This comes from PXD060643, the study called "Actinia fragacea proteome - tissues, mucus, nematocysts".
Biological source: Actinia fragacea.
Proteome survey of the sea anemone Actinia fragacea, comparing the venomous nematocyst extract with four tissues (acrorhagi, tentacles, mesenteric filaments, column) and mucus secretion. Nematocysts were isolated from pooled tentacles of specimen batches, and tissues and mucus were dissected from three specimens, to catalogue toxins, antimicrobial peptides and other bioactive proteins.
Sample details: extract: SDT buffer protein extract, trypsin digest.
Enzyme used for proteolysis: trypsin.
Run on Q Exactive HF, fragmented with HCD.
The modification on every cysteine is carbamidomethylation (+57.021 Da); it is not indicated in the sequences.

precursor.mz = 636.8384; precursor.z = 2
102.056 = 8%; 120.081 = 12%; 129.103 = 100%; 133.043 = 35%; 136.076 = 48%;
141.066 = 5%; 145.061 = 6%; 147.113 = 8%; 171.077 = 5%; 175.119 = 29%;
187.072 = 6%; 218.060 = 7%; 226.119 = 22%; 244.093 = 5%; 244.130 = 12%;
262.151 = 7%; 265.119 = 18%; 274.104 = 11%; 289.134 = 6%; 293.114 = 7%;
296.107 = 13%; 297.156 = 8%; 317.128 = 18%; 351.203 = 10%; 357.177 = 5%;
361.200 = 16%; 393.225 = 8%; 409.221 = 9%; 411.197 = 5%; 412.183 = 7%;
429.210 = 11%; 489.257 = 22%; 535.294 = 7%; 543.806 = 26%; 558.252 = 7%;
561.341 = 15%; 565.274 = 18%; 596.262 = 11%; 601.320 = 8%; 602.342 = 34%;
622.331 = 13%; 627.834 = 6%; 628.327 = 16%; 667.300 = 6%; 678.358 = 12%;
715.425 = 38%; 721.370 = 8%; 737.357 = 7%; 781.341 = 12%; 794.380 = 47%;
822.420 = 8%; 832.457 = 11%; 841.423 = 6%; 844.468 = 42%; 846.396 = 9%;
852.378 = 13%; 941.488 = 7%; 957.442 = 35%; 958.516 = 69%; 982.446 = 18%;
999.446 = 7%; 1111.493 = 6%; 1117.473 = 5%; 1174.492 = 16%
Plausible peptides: {"ADKNELLQWR": 0.99}
PTMs: none | Molecular formula: C56H89N17O17 | Theoretical neutral mass: 1271.6622 Da | Explained intensity: 36% | Cleavages seen: 9 of 9 | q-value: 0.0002 | Source protein: Major antigen-like (LOC116302483, A0A6P8IMP2) | Measured neutral mass: 1271.662 Da | Residues the ladder does not order: none
Annotation:
102.056: E immonium
175.119: y1
187.072: b2
297.156: b3-18
357.177: int(NEL)
361.200: y2
411.197: b4-18
412.183: b4-17
429.210: b4
489.257: y3
535.294: y8-17^2
543.806: y8^2
558.252: b5
601.320: y9^2
602.342: y4
627.834: precursor-18^2
628.327: precursor-17^2
715.425: y5
844.468: y6
941.488: y7-17
958.516: y7